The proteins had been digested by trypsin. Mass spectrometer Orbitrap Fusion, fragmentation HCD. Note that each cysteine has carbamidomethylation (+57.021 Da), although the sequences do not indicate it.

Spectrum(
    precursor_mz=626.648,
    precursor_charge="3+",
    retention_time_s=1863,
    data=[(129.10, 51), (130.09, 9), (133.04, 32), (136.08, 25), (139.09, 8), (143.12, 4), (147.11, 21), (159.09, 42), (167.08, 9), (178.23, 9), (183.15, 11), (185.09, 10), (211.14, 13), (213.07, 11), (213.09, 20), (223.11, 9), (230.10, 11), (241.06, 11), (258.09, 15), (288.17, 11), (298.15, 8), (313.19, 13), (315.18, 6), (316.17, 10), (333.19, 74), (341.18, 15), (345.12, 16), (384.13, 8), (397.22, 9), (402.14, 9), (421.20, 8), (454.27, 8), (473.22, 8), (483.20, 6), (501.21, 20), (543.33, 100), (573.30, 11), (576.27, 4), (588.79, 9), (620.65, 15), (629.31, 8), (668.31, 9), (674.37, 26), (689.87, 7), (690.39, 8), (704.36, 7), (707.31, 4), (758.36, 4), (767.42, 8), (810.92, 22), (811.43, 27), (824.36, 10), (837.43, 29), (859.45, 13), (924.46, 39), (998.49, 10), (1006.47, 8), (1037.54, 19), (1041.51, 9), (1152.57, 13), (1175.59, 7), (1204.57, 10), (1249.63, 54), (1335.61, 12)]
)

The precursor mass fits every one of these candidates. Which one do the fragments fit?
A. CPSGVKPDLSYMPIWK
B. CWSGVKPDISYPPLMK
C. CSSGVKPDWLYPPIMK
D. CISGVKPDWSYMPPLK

A. The matched b and y ions number 22 for A, 2 for B, 2 for C and 2 for D.

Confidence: 0.99
Marked peaks: 129.10 -> y1-H2O+, 130.09 -> y1-NH3+, 133.04 -> a1+, 136.08 -> Imm-Y, 147.11 -> y1+, 159.09 -> Imm-W, 167.08 -> int(PS-H2O), 183.15 -> int(PI-CO), 185.09 -> int(PS), 211.14 -> int(PI), 213.09 -> int(PD), 230.10 -> a2+, 258.09 -> b2+, 315.18 -> y2-H2O+, 316.17 -> y2-NH3+, 333.19 -> y2+, 341.18 -> int(KPD), 345.12 -> b3+, 384.13 -> b4-H2O+, 397.22 -> int(PIW), 402.14 -> b4+, 421.20 -> b8++, 454.27 -> int(KPDL), 473.22 -> a5+, 483.20 -> b5-H2O+, 501.21 -> b5+, 543.33 -> y4+, 573.30 -> y15+++, 576.27 -> int(PDLSY), 620.65 -> prec-H2O+++, 629.31 -> b6+, 668.31 -> b12++, 674.37 -> y5+, 707.31 -> int(PDLSYM), 767.42 -> y13++, 810.92 -> y14++, 811.43 -> y14++ isotope, 824.36 -> b8-NH3+, 837.43 -> y6+, 859.45 -> y15++, 924.46 -> y7+, 1037.54 -> y8+, 1041.51 -> b10+, 1152.57 -> y9+, 1204.57 -> b11+, 1249.63 -> y10+, 1335.61 -> b12+